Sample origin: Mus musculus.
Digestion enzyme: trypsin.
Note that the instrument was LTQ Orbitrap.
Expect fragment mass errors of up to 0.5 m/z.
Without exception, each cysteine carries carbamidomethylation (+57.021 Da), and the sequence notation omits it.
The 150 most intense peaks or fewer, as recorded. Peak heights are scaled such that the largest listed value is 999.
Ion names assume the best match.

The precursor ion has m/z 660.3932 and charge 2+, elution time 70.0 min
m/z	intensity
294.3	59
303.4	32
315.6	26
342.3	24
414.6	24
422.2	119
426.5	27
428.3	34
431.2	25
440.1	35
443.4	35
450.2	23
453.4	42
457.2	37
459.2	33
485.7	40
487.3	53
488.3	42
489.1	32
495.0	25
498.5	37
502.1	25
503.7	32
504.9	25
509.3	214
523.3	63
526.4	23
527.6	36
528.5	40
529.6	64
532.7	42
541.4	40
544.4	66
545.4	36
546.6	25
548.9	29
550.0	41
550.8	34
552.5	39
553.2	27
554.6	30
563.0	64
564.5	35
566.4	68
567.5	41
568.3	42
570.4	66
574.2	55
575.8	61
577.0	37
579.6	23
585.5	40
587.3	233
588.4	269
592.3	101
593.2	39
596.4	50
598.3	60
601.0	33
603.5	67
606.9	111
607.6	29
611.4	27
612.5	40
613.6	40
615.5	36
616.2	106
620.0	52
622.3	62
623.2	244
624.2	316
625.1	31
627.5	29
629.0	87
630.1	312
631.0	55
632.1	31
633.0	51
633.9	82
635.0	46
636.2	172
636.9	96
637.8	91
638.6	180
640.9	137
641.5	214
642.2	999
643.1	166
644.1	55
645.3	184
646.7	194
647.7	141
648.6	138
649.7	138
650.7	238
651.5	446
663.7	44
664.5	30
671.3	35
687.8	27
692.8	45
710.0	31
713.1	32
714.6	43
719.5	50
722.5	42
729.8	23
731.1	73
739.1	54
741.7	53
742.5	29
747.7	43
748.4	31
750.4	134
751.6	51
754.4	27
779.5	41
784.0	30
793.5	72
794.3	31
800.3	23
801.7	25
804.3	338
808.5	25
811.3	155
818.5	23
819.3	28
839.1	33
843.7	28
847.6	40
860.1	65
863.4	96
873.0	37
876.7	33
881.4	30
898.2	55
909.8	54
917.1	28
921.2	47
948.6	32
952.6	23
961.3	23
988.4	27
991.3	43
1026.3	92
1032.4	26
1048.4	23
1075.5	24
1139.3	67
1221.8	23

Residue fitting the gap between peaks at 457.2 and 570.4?
Gap: 113.2 | Match: leucine or isoleucine (L/I) | Residue mass: 113.1

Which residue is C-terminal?
Arginine, i.e. R.

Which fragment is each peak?
ion	m/z
y2 +LR[+6.0201]	294.3
y3 +Q	422.2
y4 +S	509.3
y5 +L	622.3
y6 +Q	750.4
y7 +L	863.4
y10++ +ALQ	588.4
b5	457.2
b6 +L	570.4
b8 +QL	811.3
b10 +SQ	1026.3
b5-NH3	440.1
b9-NH3	881.4
precursor-H2O++	651.5

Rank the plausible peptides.
GSALQLQLSQLR[+6.0201]
ID confidence: near certain

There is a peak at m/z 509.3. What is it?
The signal at m/z 509.3 corresponds to y4, namely the last 4 residues (SQLR), charge 1+.

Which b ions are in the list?
b5, b6, b8 and b10.